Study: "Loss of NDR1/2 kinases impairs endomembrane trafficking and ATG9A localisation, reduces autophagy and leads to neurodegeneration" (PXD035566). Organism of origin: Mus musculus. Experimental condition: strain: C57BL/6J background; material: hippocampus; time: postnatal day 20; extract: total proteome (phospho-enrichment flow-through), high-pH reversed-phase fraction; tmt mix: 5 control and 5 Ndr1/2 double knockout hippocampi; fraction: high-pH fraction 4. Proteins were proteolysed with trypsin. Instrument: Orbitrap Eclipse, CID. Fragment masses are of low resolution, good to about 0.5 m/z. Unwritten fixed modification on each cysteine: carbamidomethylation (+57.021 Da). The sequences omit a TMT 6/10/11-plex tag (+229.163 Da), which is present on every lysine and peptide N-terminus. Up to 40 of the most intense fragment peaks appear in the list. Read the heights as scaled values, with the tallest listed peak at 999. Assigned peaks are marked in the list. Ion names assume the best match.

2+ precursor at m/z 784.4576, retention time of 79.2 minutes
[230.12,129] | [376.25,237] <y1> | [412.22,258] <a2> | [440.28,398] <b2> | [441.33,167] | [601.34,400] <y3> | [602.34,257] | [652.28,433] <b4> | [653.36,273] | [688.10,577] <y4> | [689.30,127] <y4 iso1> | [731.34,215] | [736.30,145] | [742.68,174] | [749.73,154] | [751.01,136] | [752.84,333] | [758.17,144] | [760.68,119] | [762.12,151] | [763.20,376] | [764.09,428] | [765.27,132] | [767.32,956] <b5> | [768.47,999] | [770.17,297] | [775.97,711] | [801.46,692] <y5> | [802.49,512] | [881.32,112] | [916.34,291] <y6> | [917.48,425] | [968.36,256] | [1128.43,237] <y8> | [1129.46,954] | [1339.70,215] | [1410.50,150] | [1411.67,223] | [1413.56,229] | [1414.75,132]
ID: PLPDDISPQK, secure, 99%
PTMs: only the fixed ones | Chemical formula: C65[13C]8H120N14[15N]2O21 | Theoretical neutral mass: 1566.9023 Da | Bonds covered: 6 of 9 | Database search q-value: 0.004 | Species: Mus musculus | Observed mass: 1566.901 Da | Order not fixed by the main ion series: P1-L2, P3-D4, P8-Q9